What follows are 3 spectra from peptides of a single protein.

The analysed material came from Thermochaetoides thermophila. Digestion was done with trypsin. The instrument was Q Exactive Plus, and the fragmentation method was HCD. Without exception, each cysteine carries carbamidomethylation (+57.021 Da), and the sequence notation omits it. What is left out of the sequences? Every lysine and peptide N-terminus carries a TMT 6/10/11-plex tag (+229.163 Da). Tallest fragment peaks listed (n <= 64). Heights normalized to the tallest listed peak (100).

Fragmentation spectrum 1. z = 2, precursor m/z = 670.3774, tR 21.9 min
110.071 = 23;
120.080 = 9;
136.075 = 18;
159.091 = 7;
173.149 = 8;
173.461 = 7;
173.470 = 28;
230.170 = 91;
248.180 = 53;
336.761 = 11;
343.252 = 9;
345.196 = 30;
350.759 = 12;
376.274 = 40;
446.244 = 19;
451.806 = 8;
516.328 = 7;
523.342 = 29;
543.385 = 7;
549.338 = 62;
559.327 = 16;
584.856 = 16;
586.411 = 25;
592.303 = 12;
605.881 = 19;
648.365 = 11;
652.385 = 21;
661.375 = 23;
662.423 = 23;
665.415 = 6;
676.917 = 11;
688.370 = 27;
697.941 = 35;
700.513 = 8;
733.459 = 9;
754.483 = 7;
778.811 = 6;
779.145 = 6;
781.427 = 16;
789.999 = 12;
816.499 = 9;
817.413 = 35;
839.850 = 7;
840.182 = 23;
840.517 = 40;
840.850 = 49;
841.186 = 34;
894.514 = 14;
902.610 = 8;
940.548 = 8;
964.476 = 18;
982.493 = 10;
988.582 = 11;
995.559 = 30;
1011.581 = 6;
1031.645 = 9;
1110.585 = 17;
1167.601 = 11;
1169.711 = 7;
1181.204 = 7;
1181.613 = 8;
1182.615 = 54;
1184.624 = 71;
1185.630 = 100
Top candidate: DTLEEFK, very strong
Annotation: tag ion = 230.170, y1 = 376.274, b5 = 817.413, b1 = 345.196, y6 = 995.559, y2 = 523.342, b4 = 688.370, p-H2O++ = 661.375, y3 = 652.385, b2 = 446.244, b6 = 964.476, b3 = 559.327, y4 = 781.427, y5 = 894.514, imm(F) = 120.080

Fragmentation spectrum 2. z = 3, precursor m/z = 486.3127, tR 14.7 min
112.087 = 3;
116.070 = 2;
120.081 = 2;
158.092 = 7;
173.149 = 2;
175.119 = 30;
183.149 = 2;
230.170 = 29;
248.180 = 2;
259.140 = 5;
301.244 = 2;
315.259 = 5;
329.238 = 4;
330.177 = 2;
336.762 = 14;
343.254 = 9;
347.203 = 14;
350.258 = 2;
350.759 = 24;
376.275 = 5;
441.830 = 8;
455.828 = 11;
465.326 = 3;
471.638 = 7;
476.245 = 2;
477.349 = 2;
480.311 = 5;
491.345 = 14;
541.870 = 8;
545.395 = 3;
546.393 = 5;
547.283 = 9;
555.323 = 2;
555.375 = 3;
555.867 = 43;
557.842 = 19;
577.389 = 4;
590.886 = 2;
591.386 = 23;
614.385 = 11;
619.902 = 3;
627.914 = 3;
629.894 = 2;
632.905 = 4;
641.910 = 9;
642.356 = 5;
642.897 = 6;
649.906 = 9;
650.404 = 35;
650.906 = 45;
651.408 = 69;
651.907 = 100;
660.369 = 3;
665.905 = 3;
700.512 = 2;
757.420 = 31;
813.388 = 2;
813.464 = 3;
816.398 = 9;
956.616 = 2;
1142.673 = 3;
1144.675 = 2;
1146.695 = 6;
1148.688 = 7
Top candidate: LKPIAEATR, very strong
Annotation: b6++ = 555.867, y7 = 757.420, y1 = 175.119, tag ion = 230.170, b2++ = 350.759, b7++ = 591.386, y8++ = 557.842, b5++ = 491.345, y3 = 347.203, b4++ = 455.828, b8++ = 641.910, b1 = 343.254, y5 = 547.283, y1-NH3 = 158.092, a1 = 315.259, y6-H2O = 642.356, p-H2O+++ = 480.311, y2-NH3 = 259.140, b8-H2O++ = 632.905, y6 = 660.369, imm(R-NH3) = 112.087, y4 = 476.245, b2 = 700.512, y3-NH3 = 330.177

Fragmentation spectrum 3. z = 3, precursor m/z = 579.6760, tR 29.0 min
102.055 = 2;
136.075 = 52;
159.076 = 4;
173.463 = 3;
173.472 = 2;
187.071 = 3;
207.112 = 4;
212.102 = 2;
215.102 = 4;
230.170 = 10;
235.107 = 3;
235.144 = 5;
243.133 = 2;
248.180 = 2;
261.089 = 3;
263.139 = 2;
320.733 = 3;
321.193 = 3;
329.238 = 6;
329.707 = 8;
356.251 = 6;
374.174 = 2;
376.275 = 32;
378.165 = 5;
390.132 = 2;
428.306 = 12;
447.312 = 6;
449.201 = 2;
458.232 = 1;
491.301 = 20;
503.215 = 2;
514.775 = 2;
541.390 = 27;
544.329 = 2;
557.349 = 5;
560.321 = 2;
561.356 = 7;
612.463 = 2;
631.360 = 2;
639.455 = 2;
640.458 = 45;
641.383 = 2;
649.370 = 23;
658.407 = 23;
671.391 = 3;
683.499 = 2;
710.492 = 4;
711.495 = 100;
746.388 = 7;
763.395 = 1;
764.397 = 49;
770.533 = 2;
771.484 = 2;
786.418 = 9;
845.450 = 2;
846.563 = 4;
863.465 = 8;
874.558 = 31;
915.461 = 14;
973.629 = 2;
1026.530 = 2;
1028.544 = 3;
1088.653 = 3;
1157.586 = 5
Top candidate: VVLVAYVDASDK, very strong
Annotation: b5 = 711.495, imm(Y) = 136.075, y5 = 764.397, b4 = 640.458, y1 = 376.275, b6 = 874.558, b3 = 541.390, y4 = 649.370, y2 = 491.301, b2 = 428.306, tag ion = 230.170, y6 = 863.465, y5-H2O = 746.388, b1 = 329.238, internal YVD = 378.165, internal YV-CO = 235.144, a6 = 846.563, internal VD = 215.102, internal AY-CO = 207.112, internal AS = 159.076, internal AY = 235.107, b8 = 1088.653, internal DA = 187.071, internal YV = 263.139, y7 = 1026.530, y4-H2O = 631.360, a4 = 612.463, internal AYVD = 449.201, a5 = 683.499, y6-H2O = 845.450, y3-H2O = 560.321, b7 = 973.629

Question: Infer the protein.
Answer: Protein disulfide-isomerase (CTHT_0067360, G0SGS2, Chaetomium thermophilum).

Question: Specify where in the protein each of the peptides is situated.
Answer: DTLEEFK (136-142), VVLVAYVDASDK (147-158), LKPIAEATR (266-274).

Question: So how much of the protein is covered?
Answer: They cover 5% of the protein, 28 of its 519 residues.